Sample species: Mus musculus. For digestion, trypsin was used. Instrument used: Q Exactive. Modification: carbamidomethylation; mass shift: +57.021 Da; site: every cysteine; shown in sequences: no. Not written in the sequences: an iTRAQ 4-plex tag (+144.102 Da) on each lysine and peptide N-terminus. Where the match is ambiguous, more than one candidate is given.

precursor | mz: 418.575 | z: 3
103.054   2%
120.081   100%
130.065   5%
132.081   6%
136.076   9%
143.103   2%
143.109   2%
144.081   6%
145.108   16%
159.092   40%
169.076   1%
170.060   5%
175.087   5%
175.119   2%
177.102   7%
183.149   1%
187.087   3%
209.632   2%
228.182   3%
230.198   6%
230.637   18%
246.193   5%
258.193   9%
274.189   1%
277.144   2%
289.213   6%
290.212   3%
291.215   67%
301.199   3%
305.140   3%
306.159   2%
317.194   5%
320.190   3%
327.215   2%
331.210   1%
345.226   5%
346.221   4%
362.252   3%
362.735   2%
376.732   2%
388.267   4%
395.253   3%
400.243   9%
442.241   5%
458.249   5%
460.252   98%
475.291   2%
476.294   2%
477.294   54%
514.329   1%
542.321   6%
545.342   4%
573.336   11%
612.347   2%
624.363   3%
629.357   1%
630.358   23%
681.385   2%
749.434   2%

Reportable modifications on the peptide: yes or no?
Nope.

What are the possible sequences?
LSDLGFWK (0.99)

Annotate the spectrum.
120.081 [immonium F] | 145.108 [cleaved tag] | 159.092 [immonium W] | 230.198 [a1] | 230.637 [y2-NH3^2] | 258.193 [b1] | 274.189 [y1-NH3] | 291.215 [y1] | 327.215 [b2-H2O] | 345.226 [b2] | 442.241 [b3-H2O] | 460.252 [b3] | 477.294 [y2] | 545.342 [a4] | 573.336 [b4] | 612.347 [b5-H2O] | 624.363 [y3] | 630.358 [b5] | 681.385 [y4]

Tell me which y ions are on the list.
y1, y2, y3 and y4.

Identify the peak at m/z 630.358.
The signal at m/z 630.358 corresponds to b5, namely the first 5 residues (LSDLG), charge 1+.